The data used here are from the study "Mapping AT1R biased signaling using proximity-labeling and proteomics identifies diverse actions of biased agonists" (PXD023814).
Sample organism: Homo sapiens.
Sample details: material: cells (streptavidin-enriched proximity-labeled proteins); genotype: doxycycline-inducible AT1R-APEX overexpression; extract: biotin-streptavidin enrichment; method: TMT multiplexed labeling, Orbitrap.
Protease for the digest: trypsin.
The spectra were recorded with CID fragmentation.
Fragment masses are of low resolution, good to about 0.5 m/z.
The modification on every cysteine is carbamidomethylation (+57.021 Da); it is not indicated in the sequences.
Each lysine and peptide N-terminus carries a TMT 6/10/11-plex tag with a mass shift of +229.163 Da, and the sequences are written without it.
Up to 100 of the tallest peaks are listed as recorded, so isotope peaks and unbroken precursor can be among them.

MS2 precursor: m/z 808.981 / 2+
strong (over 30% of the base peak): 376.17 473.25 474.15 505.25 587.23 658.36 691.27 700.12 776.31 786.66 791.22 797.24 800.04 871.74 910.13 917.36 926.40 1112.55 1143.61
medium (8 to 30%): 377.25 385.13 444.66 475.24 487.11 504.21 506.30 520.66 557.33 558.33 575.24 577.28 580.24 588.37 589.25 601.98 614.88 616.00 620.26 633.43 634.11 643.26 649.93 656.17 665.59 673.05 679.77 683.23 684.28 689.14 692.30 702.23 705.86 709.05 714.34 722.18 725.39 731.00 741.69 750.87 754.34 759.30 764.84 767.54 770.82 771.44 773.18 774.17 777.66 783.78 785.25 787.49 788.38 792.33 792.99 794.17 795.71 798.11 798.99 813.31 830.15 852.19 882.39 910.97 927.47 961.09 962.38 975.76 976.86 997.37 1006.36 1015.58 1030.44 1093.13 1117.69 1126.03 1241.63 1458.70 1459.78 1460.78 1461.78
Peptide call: EDILLLADEK - firm
Modifications: only the fixed ones; Chemical formula: C67[13C]8H127N13[15N]2O23; Monoisotopic mass: 1615.9438 Da; Matched intensity: 33%
Assigned peaks: 376.17 -> y1; 377.25 -> y1 isotope; 474.15 -> b2; 475.24 -> b2 isotope; 505.25 -> y2; 506.30 -> y2 isotope; 587.23 -> b3; 588.37 -> b3 isotope; 620.26 -> y3; 691.27 -> y4; 692.30 -> y4 isotope; 800.04 -> precursor-H2O++; 813.31 -> b5; 917.36 -> y6; 926.40 -> b6; 927.47 -> b6 isotope; 1030.44 -> y7; 1112.55 -> b8; 1143.61 -> y8; 1241.63 -> b9 or y9-NH3